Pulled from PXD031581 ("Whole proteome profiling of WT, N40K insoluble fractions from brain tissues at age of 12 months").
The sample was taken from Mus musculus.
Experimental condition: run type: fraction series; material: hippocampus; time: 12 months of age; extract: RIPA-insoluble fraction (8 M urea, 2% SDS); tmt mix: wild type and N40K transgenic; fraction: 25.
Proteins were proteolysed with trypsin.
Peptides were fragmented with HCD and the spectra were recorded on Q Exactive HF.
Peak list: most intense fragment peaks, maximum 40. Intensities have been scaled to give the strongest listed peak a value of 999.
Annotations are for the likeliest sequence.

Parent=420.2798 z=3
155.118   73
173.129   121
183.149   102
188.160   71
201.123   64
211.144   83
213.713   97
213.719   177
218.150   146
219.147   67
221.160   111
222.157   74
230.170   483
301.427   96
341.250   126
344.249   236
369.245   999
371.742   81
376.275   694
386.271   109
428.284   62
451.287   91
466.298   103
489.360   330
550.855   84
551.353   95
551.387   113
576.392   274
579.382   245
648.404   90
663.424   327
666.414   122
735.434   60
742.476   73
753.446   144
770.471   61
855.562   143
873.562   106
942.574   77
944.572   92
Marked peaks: 376.275 is y1; 230.170 is intact tag; 489.360 is y2; 663.424 is y4; 576.392 is y3; 579.382 is b3-NH3; 753.446 is b5-NH3; 666.414 is b4-NH3; 173.129 is int(LS-CO); 386.271 is b1; 873.562 is y6; 466.298 is b2-NH3; 183.149 is int(PL-CO); 211.144 is int(PL); 742.476 is a5; 201.123 is int(LS); 770.471 is b5
What it could be:
1. (+229.16)-RPLSSLK(+229.16) - 0.99
PTMs: a TMT 6/10/11-plex tag on the N-terminus and a TMT 6/10/11-plex tag on K7
Elemental formula: C51[13C]8H105N13[15N]2O14
Calculated monoisotopic mass: 1257.8175 Da
Error: +0.1 ppm
Cleavages seen: 5 of 6
From protein: Prickle-like protein 2 (Prickle2, Q80Y24)
Taxon: Mus musculus
Measured neutral mass: 1257.818 Da
Stretches of unproven order: P2-L3